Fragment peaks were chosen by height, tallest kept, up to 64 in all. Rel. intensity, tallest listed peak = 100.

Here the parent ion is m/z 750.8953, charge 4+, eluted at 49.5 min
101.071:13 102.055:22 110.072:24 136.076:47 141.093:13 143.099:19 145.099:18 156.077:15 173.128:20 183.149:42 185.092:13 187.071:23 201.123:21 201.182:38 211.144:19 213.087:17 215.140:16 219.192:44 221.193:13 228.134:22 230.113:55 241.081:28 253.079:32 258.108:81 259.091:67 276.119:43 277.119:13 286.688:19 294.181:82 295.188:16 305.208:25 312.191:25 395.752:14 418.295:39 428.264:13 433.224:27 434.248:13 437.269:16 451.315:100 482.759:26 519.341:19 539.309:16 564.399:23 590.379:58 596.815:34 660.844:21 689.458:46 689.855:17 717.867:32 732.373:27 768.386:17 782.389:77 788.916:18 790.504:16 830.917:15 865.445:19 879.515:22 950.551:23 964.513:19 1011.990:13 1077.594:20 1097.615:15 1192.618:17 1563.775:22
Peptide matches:
1) [iTRAQ8plex]-ITAVTTSGEEMIGDGHFAGEEIK[iTRAQ8plex] (prob. 0.99)
Share of listed intensity explained: 30%; Cleavages seen: 13 of 22; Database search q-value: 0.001; Precursor neutral mass: 2999.552 Da
Peak assignments:
101.071 13 ?
102.055 22 Imm-E
110.072 24 Imm-H
136.076 47 ?
141.093 13 ?
143.099 19 ?
145.099 18 ?
156.077 15 ?
173.128 20 ?
183.149 42 ?
185.092 13 ?
187.071 23 ?
201.123 21 ?
201.182 38 ?
211.144 19 ?
213.087 17 ?
215.140 16 ?
219.192 44 ?
221.193 13 ?
228.134 22 ?
230.113 55 ?
241.081 28 ?
253.079 32 ?
258.108 81 internal-AGE
259.091 67 ?
276.119 43 ?
277.119 13 ?
286.688 19 ?
294.181 82 ?
295.188 16 ?
305.208 25 ?
312.191 25 ?
395.752 14 ?
418.295 39 b1
428.264 13 ?
433.224 27 ?
434.248 13 ?
437.269 16 ?
451.315 100 y1
482.759 26 ?
519.341 19 b2
539.309 16 ?
564.399 23 y2
590.379 58 b3
596.815 34 ?
660.844 21 ?
689.458 46 b4
689.855 17 ?
717.867 32 ?
732.373 27 y11^2+
768.386 17 ?
782.389 77 ?
788.916 18 y12^2+
790.504 16 b5
830.917 15 ?
865.445 19 ?
879.515 22 y5
950.551 23 y6
964.513 19 ?
1011.990 13 y16^2+
1077.594 20 ?
1097.615 15 y7
1192.618 17 ?
1563.775 22 ?

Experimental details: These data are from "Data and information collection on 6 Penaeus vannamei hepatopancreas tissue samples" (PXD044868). Species: Penaeus vannamei. Experimental condition: material: hepatopancreas; treatment: white spot syndrome virus infection; time: 12 h post infection. The proteins had been digested by trypsin. Measured on Q Exactive HF.